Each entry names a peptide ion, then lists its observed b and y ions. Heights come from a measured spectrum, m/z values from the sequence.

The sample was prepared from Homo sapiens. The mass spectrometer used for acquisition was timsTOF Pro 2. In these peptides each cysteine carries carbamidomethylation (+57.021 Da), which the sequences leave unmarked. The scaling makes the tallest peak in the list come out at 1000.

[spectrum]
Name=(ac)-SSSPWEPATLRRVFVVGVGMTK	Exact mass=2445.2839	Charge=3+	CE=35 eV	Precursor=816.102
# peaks
937.518:1000 [y9]
1100.073:979 [b20(2+)]
1034.552:891 [b19(2+)]
401.167:822 [b4]
1006.042:767 [b18(2+)]
866.009:726 [y16(2+)]
1115.612:596 [y20(2+)]
1023.570:589 [y18(2+)]
930.530:466 [y17(2+)]
592.312:431 [y6]
436.222:418 [y4]
716.289:411 [b6]
1072.096:192 [y19(2+)]
813.341:62 [b7]

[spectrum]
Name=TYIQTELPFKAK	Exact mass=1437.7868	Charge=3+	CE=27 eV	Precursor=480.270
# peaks
378.202:1000 [b3]
352.229:969 [y6(2+)]
531.303:840 [y9(2+)]
493.313:832 [y4]
1061.599:802 [y9]
590.366:794 [y5]
587.845:771 [y10(2+)]
703.450:756 [y6]
832.493:550 [y7]
933.540:489 [y8]
265.118:450 [b2]
607.309:427 [b5]
736.351:374 [b6]
646.848:69 [b11(2+)]

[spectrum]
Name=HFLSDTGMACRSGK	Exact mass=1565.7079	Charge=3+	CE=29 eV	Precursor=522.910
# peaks
678.335:1000 [y6]
433.702:659 [y8(2+)]
607.298:598 [y5]
351.166:445 [b6(2+)]
484.226:433 [y9(2+)]
641.798:430 [y12(2+)]
285.135:390 [b2]
967.445:378 [y9]
585.255:348 [y11(2+)]
682.298:342 [b12(2+)]
715.332:338 [y13(2+)]
405.191:332 [y7(2+)]
758.347:323 [b7]
541.740:320 [y10(2+)]
485.251:281 [b4]
866.397:265 [y8]
398.219:256 [b3]
809.376:241 [y7]
1082.472:226 [y10]
600.278:207 [b5]
960.424:192 [b9]
889.387:171 [b8]
1169.504:168 [y11]
447.267:143 [y4]

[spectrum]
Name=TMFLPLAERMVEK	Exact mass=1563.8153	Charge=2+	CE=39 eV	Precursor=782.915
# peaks
493.248:1000 [b4]
1332.734:711 [y11]
1072.582:682 [y9]
233.095:659 [b2]
1289.674:629 [b11]
380.164:578 [b3]
1185.666:570 [y10]
662.365:519 [y5]
975.529:430 [y8]
590.301:355 [b5]

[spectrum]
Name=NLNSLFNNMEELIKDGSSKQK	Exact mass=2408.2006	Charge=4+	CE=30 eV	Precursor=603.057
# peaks
681.367:1000 [y12(2+)]
495.783:429 [y9(2+)]
616.846:401 [y11(2+)]
860.930:378 [y15(2+)]
1232.684:375 [y11]
991.007:362 [y17(2+)]
749.379:353 [y7]
917.448:353 [b8]
552.325:340 [y10(2+)]
275.171:336 [y2]
990.558:327 [y9]
403.266:311 [y3]
490.298:295 [y4]
746.887:292 [y13(2+)]
375.193:285 [y7(2+)]
542.293:285 [b5]
689.362:282 [b6]
577.330:279 [y5]
439.241:276 [y8(2+)]
803.405:276 [b7]
803.909:269 [y14(2+)]
634.352:250 [y6]
429.209:247 [b4]
877.474:247 [y8]
228.134:224 [b2]
934.465:215 [y16(2+)]
1048.488:176 [b9]
1103.642:163 [y10]
342.177:151 [b3]

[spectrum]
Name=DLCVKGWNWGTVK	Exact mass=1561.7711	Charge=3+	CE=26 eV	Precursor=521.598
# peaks
667.837:1000 [y11(2+)]
487.232:940 [b8(2+)]
724.379:575 [y12(2+)]
704.373:550 [y6]
673.334:540 [b6]
973.456:525 [b8]
538.288:505 [y9(2+)]
590.330:490 [y5]
587.822:485 [y10(2+)]
890.452:460 [y7]
1075.568:445 [y9]
389.149:440 [b3]
404.250:390 [y4]
947.473:305 [y8]
488.217:280 [b4]

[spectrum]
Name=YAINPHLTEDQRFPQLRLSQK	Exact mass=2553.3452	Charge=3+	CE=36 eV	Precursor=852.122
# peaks
348.192:1000 [b3]
1047.066:895 [y17(2+)]
700.910:863 [y11(2+)]
809.430:600 [b7]
1104.088:600 [y18(2+)]

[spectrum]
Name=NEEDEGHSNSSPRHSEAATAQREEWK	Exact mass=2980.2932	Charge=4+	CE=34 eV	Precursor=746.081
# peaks
333.192:1000 [y2]
985.477:728 [y17(2+)]
896.859:521 [b16(2+)]
1018.420:500 [b19(2+)]
373.135:451 [b3]
617.205:451 [b5]
720.293:419 [b13(2+)]
898.317:415 [b8]
703.339:411 [y12(2+)]
438.222:366 [y6(2+)]
1042.499:358 [y18(2+)]
1086.015:358 [y19(2+)]
1118.559:342 [y9]
674.226:325 [b6]
1186.424:325 [b11]
898.445:321 [y15(2+)]
875.437:313 [y6]
946.474:301 [y7]
488.162:285 [b4]
811.285:240 [b7]
591.277:37 [y4]
747.378:37 [y5]